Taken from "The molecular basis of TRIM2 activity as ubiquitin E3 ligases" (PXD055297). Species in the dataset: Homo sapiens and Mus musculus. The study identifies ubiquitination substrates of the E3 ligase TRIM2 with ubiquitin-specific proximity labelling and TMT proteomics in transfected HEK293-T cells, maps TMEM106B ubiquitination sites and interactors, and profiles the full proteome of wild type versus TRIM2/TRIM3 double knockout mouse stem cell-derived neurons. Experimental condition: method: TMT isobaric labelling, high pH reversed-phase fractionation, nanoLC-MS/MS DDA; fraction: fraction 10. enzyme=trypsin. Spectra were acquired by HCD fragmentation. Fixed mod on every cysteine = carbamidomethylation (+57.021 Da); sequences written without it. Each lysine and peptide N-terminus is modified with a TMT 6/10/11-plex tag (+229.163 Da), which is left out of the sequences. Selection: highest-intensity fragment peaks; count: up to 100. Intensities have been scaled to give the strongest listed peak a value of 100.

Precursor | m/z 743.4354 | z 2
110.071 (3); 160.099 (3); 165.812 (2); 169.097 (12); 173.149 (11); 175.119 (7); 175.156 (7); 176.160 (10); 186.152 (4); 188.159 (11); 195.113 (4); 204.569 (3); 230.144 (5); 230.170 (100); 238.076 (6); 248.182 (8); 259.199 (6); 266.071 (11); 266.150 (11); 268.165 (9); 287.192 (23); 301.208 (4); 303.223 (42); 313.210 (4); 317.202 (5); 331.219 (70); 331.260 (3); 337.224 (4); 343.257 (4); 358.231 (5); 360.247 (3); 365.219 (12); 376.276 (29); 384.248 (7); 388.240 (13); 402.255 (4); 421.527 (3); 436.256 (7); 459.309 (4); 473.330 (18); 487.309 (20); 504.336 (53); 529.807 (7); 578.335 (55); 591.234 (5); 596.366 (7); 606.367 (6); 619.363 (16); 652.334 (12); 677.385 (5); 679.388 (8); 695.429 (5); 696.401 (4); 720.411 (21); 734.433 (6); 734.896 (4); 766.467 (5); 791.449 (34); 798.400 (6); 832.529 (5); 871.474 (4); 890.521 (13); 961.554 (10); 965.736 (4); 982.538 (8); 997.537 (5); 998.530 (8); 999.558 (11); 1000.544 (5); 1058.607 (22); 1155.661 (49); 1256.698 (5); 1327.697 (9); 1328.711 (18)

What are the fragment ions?
  230.170 tag ion
  331.219 b1
  578.335 y9^2+
  504.336 y2
  1155.661 y9
  303.223 a1
  791.449 y5
  376.276 y1
  1058.607 y8
  720.411 y4
  487.309 y2-17
  619.363 y3
  890.521 y6
  169.097 int. PA
  365.219 int. PPAV
  266.150 int. PPA
  961.554 y7
  268.165 int. PAV
  982.538 b8
  529.807 y8^2+
  436.256 int. PPAVA
  596.366 b4
  734.433 prec-18^2+
  766.467 b6
  695.429 b5
  195.113 int. PP

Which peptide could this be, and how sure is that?
1. TPPAVATDQK: very strong, 99%